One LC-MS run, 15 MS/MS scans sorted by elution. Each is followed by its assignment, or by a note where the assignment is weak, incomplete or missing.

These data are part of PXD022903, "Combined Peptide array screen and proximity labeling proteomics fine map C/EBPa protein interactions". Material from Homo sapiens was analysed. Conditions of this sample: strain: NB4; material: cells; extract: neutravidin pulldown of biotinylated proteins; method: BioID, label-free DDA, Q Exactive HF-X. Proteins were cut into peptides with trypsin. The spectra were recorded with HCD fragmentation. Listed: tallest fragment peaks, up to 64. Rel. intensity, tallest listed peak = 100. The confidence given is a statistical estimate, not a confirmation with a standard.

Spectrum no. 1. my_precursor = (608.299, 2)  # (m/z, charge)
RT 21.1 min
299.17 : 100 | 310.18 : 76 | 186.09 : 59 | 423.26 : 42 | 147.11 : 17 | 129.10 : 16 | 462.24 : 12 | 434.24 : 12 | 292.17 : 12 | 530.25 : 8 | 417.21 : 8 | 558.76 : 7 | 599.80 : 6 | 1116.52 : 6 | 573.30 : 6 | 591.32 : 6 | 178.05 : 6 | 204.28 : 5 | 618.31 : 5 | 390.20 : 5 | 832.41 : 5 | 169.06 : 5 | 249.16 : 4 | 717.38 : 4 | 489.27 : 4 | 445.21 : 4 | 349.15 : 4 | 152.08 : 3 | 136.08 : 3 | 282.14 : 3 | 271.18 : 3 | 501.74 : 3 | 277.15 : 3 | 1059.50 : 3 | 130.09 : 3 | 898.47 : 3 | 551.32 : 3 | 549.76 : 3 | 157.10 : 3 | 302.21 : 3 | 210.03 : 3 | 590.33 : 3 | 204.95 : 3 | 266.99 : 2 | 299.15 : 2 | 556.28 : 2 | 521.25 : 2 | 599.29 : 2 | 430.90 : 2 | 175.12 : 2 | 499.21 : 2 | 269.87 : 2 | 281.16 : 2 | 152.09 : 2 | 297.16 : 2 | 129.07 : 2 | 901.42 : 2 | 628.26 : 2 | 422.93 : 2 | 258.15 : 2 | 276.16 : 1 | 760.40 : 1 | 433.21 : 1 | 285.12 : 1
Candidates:
1) VGGTS(-h2o)DVEVNEK | 0.65
2) VGGT(-h2o)SDVEVNEK | 0.25
Protein: 60 kDa heat shock protein, mitochondrial (HSPD1, P10809)
Labelled peaks (first sequence):
147.11 y1
129.10 a2
530.25 y10^2+
558.76 y11^2+
1116.52 y11
618.31 y5
390.20 y3
832.41 y7
717.38 y6
489.27 y4
501.74 y9^2+
1059.50 y10
130.09 y1-17
549.76 y11-18^2+
157.10 b2
521.25 y10-18^2+
599.29 precursor-18^2+
499.21 b6
297.16 b4-18
901.42 y8
258.15 y2-18
276.16 y2

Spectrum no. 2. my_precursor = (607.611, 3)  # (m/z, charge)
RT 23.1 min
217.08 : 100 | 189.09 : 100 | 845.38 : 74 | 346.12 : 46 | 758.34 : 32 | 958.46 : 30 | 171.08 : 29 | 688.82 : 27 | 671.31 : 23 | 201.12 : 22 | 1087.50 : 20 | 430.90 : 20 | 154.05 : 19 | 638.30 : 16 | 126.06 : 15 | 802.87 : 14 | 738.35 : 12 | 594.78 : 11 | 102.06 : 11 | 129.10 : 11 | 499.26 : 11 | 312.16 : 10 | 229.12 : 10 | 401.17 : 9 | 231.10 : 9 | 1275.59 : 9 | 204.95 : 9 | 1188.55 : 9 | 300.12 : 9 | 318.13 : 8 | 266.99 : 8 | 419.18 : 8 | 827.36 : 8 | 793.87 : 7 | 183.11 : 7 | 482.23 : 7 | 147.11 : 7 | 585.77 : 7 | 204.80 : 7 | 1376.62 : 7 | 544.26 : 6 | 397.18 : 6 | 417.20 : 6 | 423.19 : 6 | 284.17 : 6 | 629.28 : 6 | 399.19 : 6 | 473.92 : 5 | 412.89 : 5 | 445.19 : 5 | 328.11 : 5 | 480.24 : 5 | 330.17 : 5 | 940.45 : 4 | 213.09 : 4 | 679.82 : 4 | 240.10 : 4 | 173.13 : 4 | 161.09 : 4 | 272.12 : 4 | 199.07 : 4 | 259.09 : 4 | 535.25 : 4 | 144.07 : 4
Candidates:
1) SEEVTSTELSSGDQSHK | 0.99
Mods: none | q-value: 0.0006 | Protein: Zinc finger protein 516 (ZNF516, Q92618) | Peptide ends: one end was not made by the enzyme
Labelled peaks:
217.08 b2
189.09 a2
845.38 y8
346.12 b3
758.34 y7
958.46 y9
688.82 y13^2+
671.31 y6
201.12 int. VT
1087.50 y10
638.30 y12^2+
802.87 y15^2+
738.35 y14^2+
594.78 y11^2+
102.06 immonium E
129.10 y1-18
499.26 y4
312.16 int. EVT-18
229.12 int. EV
231.10 int. TE
1275.59 y12
1188.55 y11
318.13 a3
419.18 int. TSTE
827.36 y8-18
793.87 y15-18^2+
183.11 int. VT-18
147.11 y1
585.77 y11-18^2+
1376.62 y13
544.26 y10^2+
417.20 a4
423.19 y8^2+
284.17 y2
445.19 b4
328.11 b3-18
330.17 int. EVT
940.45 y9-18
213.09 int. TE-18
679.82 y13-18^2+
173.13 int. VT-28
199.07 b2-18
259.09 int. EE
535.25 y10-18^2+

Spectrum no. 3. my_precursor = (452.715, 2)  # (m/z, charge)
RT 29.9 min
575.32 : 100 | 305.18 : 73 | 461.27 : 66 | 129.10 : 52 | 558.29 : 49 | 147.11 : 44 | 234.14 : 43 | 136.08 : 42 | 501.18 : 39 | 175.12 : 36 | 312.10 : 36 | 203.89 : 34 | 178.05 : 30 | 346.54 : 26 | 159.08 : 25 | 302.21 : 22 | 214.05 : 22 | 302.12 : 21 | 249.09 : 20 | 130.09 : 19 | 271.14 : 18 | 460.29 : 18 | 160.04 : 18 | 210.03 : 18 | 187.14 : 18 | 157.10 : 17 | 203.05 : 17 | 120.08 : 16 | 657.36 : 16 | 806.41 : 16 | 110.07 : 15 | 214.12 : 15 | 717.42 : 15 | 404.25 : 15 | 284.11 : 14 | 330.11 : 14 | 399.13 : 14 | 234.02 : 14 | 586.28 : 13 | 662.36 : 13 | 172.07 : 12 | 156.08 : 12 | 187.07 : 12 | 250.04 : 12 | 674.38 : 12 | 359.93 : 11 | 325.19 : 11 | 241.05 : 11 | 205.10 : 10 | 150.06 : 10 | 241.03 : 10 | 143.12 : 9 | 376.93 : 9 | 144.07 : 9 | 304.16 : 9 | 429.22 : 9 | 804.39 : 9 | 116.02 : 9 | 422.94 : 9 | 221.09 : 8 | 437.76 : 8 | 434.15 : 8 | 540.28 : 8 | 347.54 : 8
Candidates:
1) C(pyrocam)SVNGVASK | 0.75
2) none of these | 0.25
Labelled peaks:
575.32 y6
305.18 y3
461.27 y5
129.10 y1-18
558.29 y6-17
147.11 y1
234.14 y2
501.18 b5
312.10 b3-18
159.08 int. AS
302.12 a3
130.09 y1-17
271.14 int. VNG
157.10 int. GV
203.05 a2
657.36 y7-17
214.12 int. VN
404.25 y4
330.11 b3
172.07 int. NG
674.38 y7
116.02 a1

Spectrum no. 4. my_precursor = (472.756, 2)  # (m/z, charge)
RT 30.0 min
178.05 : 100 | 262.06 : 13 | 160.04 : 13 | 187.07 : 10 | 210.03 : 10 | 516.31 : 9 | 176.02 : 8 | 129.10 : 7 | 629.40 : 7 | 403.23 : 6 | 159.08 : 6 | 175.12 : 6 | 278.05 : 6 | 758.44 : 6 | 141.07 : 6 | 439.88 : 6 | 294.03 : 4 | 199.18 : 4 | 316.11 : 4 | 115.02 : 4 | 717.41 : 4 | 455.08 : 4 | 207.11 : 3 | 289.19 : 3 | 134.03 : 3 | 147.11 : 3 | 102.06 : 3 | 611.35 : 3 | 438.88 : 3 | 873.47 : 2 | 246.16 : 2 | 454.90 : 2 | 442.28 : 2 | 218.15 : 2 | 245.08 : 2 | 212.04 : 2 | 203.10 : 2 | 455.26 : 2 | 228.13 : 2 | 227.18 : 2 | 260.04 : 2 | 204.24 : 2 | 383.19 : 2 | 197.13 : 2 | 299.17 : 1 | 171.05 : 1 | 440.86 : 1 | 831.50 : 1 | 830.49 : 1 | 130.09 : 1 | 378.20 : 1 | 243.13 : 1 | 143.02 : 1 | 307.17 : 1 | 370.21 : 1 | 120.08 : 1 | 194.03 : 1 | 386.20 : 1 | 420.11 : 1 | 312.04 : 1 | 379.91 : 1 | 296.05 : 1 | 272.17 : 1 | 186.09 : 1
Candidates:
1) ADELINAAK | 0.99
Mods: none | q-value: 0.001 | Protein: Small ribosomal subunit protein uS7 (RPS5, P46782) | Peptide ends: one end was not made by the enzyme
Labelled peaks:
187.07 b2
516.31 y5
129.10 y1-18
629.40 y6
403.23 y4
159.08 a2
758.44 y7
316.11 b3
289.19 y3
147.11 y1
102.06 immonium E
873.47 y8
218.15 y2
130.09 y1-17
386.20 y4-17

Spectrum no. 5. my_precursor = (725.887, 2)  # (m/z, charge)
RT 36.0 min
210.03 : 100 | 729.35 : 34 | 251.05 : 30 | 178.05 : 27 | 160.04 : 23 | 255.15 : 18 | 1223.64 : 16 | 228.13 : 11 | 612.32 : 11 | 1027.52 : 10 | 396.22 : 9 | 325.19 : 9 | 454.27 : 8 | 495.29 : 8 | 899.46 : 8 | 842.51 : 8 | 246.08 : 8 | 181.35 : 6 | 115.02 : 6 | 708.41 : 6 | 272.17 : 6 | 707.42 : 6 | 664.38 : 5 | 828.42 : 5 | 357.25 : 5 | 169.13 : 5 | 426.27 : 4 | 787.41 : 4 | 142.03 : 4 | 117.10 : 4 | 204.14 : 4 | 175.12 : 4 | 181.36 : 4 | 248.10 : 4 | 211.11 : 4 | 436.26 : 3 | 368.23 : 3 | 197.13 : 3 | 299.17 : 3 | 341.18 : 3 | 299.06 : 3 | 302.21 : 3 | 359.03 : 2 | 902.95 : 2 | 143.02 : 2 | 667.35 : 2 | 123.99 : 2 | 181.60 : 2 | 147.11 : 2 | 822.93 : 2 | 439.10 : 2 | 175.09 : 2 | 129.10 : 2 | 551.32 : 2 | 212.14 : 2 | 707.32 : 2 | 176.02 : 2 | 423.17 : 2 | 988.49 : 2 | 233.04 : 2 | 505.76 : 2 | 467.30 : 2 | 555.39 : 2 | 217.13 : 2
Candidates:
1) VQPVQAVPEGEAAR | 0.99
Mods: none | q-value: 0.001 | Protein: ETS-related transcription factor Elf-1 (ELF1, P32519) | Peptide ends: one end was not made by the enzyme
Labelled peaks:
729.35 y7
1223.64 y12
228.13 b2
612.32 y12^2+
1027.52 y10
396.22 int. PVQA
325.19 b3
495.29 int. PVQAV
899.46 y9
828.42 y8
175.12 y1
211.11 b2-17
299.17 int. VQA
667.35 y13-18^2+

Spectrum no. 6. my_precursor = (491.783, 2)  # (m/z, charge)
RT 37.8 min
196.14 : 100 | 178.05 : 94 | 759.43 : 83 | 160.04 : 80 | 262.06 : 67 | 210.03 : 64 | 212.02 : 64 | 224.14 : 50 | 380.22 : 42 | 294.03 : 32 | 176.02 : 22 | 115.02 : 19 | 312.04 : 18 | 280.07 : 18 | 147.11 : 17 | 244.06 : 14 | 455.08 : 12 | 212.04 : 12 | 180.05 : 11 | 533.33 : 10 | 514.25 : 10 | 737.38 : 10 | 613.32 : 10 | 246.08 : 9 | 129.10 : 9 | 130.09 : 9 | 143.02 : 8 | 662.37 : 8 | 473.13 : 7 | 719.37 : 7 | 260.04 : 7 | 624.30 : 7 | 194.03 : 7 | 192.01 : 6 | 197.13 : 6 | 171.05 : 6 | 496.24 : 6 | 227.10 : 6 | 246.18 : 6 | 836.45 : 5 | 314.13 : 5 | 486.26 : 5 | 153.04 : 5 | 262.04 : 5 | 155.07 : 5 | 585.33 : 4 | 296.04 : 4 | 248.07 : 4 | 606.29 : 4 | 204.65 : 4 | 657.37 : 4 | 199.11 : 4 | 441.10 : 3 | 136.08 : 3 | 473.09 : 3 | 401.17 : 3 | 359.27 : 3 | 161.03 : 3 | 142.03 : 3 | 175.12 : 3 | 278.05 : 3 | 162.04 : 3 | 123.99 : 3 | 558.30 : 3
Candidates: no confident match

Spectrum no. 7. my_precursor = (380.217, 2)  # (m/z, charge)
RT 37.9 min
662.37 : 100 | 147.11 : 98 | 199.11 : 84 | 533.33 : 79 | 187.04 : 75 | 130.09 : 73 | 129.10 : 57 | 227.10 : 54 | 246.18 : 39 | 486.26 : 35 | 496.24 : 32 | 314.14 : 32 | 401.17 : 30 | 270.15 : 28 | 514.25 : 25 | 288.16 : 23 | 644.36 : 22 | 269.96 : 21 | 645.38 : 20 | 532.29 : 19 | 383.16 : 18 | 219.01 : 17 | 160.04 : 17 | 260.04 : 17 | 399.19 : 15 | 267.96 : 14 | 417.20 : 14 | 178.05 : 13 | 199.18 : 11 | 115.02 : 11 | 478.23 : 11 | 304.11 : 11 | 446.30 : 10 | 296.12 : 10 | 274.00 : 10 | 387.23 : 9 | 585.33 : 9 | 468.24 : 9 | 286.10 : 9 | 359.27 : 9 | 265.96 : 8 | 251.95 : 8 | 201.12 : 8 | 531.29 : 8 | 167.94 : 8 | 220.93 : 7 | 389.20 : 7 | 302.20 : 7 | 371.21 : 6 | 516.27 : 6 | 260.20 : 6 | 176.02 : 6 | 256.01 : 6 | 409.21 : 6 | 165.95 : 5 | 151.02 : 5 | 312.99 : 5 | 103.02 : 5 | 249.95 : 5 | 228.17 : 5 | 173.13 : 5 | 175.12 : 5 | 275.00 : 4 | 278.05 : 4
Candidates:
1) PESSLVK | 0.99
Mods: none | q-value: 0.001 | Protein: CCAAT/enhancer-binding protein alpha (CEBPA, P49715) | Peptide ends: one end was not made by the enzyme
Labelled peaks:
662.37 y6
147.11 y1
199.11 a2
533.33 y5
130.09 y1-17
129.10 y1-18
227.10 b2
246.18 y2
486.26 a5
496.24 b5-18
314.14 b3
401.17 b4
270.15 int. SSL-18
514.25 b5
288.16 int. SSL
644.36 y6-18
383.16 b4-18
417.20 int. ESSL
304.11 int. ESS
446.30 y4
296.12 b3-18
387.23 int. SSLV
286.10 int. ESS-18
359.27 y3
201.12 int. SL
371.21 precursor-18^2+
228.17 y2-18
173.13 int. SL-28

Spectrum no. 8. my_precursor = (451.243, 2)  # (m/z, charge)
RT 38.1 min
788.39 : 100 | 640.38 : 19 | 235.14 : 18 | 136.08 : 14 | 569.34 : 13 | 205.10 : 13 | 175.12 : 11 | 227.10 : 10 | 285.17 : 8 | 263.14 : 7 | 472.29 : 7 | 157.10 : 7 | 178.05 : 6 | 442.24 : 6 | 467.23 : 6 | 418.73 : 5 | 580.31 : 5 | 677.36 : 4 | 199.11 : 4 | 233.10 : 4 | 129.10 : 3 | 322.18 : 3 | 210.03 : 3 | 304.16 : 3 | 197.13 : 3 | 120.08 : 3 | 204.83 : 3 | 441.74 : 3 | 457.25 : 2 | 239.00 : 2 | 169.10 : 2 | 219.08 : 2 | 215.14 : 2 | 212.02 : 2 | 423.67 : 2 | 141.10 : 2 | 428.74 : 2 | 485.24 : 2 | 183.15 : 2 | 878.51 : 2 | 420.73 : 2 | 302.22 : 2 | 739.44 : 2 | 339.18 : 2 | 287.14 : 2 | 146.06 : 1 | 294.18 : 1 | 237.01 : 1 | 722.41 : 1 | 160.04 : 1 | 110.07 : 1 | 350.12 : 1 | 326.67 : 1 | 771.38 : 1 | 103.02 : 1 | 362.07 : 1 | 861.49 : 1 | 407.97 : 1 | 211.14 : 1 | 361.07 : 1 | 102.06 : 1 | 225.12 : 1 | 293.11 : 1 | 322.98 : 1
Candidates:
1) LE(-h2o)PLYER | 0.90
Mods: dehydration on E2 | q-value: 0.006 | Protein: CCAAT/enhancer-binding protein alpha (CEBPA, P49715)
Labelled peaks:
788.39 y6
136.08 immonium Y
175.12 y1
442.24 precursor-18^2+
467.23 y3
580.31 y4
677.36 y5
322.18 b3
304.16 y2
197.13 a2
485.24 int. E(-h2o)PLY
183.15 int. PL-28
339.18 y5^2+
287.14 y2-17
294.18 a3
211.14 int. PL
102.06 immonium E
225.12 b2
293.11 int. YE

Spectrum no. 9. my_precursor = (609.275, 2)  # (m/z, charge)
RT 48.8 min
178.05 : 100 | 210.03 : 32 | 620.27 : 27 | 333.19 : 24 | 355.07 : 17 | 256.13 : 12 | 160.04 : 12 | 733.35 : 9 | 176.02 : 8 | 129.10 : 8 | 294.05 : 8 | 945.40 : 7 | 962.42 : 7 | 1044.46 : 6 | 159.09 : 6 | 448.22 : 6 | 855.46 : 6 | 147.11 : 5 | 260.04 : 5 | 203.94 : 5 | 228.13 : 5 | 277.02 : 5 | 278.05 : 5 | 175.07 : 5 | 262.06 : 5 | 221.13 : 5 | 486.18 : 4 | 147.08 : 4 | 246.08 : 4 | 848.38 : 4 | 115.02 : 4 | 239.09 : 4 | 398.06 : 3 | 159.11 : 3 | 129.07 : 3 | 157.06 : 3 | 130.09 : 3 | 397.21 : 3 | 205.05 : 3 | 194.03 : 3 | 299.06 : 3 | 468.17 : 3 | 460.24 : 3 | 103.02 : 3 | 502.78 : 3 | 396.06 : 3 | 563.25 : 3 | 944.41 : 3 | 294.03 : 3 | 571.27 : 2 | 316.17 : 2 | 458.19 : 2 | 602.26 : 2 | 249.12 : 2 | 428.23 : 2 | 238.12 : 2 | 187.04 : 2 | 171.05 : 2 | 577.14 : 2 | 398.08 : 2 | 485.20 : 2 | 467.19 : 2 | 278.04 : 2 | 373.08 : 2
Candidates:
1) S(-h2o)SVNDIGDDWK | 0.40
2) SS(-h2o)VNDIGDDWK | 0.40
3) none of these | 0.20
Labelled peaks (first sequence):
620.27 y5
333.19 y2
256.13 b3
733.35 y6
129.10 y1-18
945.40 y8-17
962.42 y8
1044.46 y9-17
159.09 immonium W
448.22 y3
147.11 y1
228.13 a3
848.38 y7
129.07 a2
157.06 b2
130.09 y1-17
468.17 b5-17
563.25 y4
944.41 y8-18
316.17 y2-17
602.26 y5-18
238.12 b3-18
485.20 b5
467.19 b5-18

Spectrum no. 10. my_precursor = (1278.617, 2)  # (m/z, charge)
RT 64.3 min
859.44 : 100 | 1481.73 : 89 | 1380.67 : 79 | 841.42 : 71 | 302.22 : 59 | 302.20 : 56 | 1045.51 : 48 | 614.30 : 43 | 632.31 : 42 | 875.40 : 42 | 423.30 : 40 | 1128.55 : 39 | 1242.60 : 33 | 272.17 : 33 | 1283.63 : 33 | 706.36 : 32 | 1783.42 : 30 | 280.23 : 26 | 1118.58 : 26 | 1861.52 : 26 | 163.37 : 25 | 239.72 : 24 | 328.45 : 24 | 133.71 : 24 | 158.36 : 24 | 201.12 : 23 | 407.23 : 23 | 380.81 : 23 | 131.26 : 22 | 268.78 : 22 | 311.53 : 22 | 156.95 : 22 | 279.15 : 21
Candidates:
1) SNSIDGSNVTVTPGPGEQTVDVEPR selected as M+1 | 0.55
2) none of these | 0.45
Labelled peaks:
1481.73 y14
1380.67 y13
841.42 y16^2+
272.17 y2
1283.63 y12

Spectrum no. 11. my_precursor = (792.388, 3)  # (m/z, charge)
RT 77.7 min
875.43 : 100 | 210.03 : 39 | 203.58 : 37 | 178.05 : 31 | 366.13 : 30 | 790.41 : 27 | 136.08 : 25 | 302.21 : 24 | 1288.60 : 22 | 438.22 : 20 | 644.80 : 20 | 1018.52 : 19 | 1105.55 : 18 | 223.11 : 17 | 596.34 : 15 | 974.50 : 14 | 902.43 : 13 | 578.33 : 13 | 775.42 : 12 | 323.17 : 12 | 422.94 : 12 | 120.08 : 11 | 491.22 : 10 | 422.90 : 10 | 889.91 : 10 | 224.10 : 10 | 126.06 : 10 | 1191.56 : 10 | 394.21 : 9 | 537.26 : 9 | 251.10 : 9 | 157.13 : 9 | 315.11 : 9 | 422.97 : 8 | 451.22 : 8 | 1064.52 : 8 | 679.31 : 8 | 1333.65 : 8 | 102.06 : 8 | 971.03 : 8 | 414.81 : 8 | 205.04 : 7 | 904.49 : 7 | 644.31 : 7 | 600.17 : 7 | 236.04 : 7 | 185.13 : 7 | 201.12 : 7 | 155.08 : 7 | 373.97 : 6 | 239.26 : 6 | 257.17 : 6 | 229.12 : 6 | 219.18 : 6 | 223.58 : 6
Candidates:
1) ALPNSLPTEYPGC(cam)VPVC(cam)EGVSK selected as M+1 | 0.90
Mods: carbamidomethylation on C13 and carbamidomethylation on C17 | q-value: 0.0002 | Protein: DNA polymerase eta (POLH, Q9Y253)
Labelled peaks:
875.43 y8
136.08 immonium Y
1288.60 y12
438.22 y8^2+
644.80 y12^2+
596.34 b6
974.50 y9
578.33 b6-18
491.22 int. PTEY
889.91 y16^2+
1191.56 y11
157.13 a2
315.11 int. PGC(cam)
679.31 y6
102.06 immonium E
185.13 b2

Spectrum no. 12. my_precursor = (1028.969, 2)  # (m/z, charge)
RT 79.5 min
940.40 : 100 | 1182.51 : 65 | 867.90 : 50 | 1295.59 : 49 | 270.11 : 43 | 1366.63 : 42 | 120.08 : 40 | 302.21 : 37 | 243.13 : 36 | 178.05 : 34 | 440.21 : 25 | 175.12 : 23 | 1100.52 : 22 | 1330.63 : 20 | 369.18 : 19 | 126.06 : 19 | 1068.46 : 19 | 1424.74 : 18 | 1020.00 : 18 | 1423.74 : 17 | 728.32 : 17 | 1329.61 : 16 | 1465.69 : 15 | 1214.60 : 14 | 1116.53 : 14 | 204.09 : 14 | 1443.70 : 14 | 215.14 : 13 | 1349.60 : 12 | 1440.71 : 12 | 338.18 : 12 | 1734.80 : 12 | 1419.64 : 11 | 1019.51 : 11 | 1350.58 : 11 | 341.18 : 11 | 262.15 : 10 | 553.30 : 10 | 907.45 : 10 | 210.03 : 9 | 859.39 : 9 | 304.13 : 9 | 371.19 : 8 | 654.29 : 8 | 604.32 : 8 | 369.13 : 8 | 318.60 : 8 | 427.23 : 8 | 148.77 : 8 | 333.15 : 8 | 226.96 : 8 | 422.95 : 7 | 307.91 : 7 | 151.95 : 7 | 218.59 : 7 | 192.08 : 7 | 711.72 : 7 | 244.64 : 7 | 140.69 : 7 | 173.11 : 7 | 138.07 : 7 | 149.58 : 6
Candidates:
1) SSFPGDVALNQPDMC(cam)VYR selected as M+1 | 0.99
Mods: carbamidomethylation on C15 | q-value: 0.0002 | Protein: Homeobox protein Hox-D13 (HOXD13, P35453)
Labelled peaks:
940.40 y7
1182.51 y9
867.90 y15^2+
1295.59 y10
270.11 int. PGD
1366.63 y11
120.08 immonium F
440.21 int. PGDVA
175.12 y1
369.18 int. PGDV
1068.46 y8
728.32 y5
1465.69 y12
1116.53 b11
1349.60 y11-17
338.18 y2
1734.80 y15
553.30 int. PGDVAL
859.39 y15-17^2+
304.13 b3-18
427.23 int. ALNQ

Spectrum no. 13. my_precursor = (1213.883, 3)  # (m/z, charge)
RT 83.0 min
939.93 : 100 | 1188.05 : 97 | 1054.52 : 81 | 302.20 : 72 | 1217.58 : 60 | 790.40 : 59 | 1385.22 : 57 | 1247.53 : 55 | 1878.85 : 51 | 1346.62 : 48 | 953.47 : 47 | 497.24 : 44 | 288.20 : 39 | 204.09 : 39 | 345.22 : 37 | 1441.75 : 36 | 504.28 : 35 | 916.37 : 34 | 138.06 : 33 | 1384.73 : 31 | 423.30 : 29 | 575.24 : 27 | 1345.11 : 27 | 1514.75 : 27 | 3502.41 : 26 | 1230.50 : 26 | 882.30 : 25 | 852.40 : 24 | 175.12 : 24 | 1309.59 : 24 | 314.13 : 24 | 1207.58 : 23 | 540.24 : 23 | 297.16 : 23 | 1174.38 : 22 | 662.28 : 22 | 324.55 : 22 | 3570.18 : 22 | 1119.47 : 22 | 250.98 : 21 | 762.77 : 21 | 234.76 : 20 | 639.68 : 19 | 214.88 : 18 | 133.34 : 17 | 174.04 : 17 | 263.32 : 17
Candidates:
1) GNLANSNMM(ox)WGAPAQAEPTDGYQYTYSQASEIR selected as M+2 | 0.45
2) GNLANSNM(ox)MWGAPAQAEPTDGYQYTYSQASEIR selected as M+2 | 0.35
3) GNLANSNMMWGAP(ox)AQAEPTDGYQYTYSQASEIR selected as M+2 | 0.05
4) none of these | 0.15
Protein: Transcriptional-regulating factor 1 (TRERF1, Q96PN7)
Labelled peaks (first sequence):
939.93 y16^2+
1188.05 y21^2+
1054.52 y9
1217.58 y10
790.40 y7
1878.85 y16
953.47 y8
497.24 int. PAQAE
288.20 y2
504.28 y4
1345.11 y24^2+
175.12 y1
314.13 int. PTD
540.24 b6-17
297.16 int. PAQ

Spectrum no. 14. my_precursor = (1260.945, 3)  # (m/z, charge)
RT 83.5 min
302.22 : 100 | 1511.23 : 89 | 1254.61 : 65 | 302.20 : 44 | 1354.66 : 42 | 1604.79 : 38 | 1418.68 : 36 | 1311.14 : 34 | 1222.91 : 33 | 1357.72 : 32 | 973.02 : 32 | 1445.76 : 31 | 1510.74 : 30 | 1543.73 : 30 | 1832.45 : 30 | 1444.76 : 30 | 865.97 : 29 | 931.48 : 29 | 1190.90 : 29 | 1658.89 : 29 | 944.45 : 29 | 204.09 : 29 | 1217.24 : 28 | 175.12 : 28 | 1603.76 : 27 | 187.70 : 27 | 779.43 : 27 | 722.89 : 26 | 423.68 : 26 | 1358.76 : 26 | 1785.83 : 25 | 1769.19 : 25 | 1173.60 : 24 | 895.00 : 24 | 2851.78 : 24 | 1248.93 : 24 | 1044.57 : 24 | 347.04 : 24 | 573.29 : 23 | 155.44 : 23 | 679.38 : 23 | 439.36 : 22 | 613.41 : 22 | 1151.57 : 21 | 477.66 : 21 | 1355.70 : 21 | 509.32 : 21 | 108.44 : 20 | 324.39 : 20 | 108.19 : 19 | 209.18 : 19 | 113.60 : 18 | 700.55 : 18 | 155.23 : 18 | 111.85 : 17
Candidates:
1) LPSSSTWGQQSN(deam)TTAC(cam)QSQATLSLAEIQKLEEER selected as M+1 | 0.60
2) LPSSSTWGQQSNTTAC(cam)Q(deam)SQATLSLAEIQKLEEER selected as M+1 | 0.25
3) none of these | 0.15
Protein: GRB10-interacting GYF protein 2 (GIGYF2, Q6Y7W6)
Labelled peaks (first sequence):
1511.23 y27^2+
1254.61 precursor-18^3+
1354.66 y24^2+
1418.68 y25^2+
1311.14 y23^2+
1222.91 y33^3+
1357.72 y11
973.02 y17^2+
1445.76 y12 isotope
1444.76 y12
931.48 y7
1658.89 y14
944.45 b9
175.12 y1
779.43 y13^2+
722.89 y12^2+
1173.60 y9
1044.57 y8
573.29 b6
679.38 y11^2+

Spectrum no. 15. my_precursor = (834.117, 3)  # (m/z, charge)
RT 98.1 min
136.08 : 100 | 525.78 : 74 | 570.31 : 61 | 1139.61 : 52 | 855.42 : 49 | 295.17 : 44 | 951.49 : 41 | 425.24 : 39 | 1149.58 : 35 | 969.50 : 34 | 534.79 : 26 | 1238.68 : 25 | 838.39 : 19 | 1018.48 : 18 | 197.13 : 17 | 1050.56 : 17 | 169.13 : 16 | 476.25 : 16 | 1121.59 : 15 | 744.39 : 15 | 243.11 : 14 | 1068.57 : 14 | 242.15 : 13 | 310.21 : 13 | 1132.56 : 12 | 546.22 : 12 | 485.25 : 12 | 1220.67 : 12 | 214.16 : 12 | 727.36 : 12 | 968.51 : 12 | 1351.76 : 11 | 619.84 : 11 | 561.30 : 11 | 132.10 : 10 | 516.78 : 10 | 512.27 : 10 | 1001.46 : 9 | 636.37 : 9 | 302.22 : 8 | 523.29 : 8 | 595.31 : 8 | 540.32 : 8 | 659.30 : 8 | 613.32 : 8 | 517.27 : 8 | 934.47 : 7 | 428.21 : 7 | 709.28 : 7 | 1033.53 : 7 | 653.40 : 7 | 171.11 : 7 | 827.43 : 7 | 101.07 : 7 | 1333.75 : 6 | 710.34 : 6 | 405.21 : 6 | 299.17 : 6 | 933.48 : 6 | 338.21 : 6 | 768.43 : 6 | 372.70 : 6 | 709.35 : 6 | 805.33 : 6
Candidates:
1) QILGQLDGGSVAVLPVIDSTNQYL | 0.90
Mods: none | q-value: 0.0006 | Protein: Bifunctional ligase/repressor BirA (birA, P06709) | Peptide ends: one end was not made by the enzyme
Labelled peaks:
136.08 immonium Y
1139.61 b12
295.17 y2
951.49 b10-18
425.24 int. PVID
1149.58 y10
969.50 b10
1238.68 b13
197.13 int. PV
1050.56 b11-18
169.13 int. PV-28
1121.59 b12-18
243.11 int. NQ
1068.57 b11
242.15 b2
310.21 int. VLP
1132.56 y10-17
1220.67 b13-18
214.16 a2
1351.76 b14
132.10 y1
512.27 int. PVIDS
636.37 b6-17
523.29 b5-17
540.32 b5
613.32 int. PVIDST
653.40 b6
171.11 int. LG
101.07 a1
1333.75 b14-18
405.21 y3-18
299.17 int. LGQ
338.21 b3-17
768.43 b7